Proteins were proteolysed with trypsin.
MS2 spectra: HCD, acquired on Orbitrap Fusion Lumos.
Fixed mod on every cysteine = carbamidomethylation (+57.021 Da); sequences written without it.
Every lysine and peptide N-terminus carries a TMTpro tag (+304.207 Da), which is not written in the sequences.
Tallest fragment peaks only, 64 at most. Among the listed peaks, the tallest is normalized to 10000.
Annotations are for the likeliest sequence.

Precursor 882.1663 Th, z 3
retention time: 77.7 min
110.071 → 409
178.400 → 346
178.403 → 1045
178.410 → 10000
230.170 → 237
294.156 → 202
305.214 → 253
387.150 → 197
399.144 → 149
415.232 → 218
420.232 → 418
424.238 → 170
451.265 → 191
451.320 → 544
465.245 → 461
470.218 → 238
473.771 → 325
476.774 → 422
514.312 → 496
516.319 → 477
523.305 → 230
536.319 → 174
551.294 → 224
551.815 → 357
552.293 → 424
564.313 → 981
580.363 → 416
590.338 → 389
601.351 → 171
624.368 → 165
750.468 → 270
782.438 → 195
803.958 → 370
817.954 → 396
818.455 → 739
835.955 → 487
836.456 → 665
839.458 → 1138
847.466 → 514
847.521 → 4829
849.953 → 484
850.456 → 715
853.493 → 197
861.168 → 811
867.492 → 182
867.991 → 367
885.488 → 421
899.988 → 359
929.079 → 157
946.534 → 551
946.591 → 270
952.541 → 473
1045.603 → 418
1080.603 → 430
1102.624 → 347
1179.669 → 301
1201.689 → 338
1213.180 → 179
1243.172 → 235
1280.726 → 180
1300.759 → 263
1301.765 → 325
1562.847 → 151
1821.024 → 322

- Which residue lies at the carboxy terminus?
  Lysine, i.e. K.

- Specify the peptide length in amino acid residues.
  Number of residues: 20.

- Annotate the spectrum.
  {"y1": 451.320, "y2": 580.363, "y4": 750.468, "y5": 847.521, "y6": 946.591, "b1": 465.245, "b2": 564.313, "b5": 847.466, "b6": 946.534, "b7": 1045.603, "b8": 1102.624, "b9": 1201.689, "b10": 1300.759, "b14²⁺": 849.953, "y10-CH4SO": 1280.726, "a2": 536.319, "GHV internal": 294.156, "GM[Oxidation]GH internal": 399.144, "immonium H": 110.071, "cleaved tag": 305.214, "b14²⁺+i": 850.456, "b10+i": 1301.765}

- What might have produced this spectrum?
  CVPSVVVGVVGM[Oxidation]GHVPGIEK 99%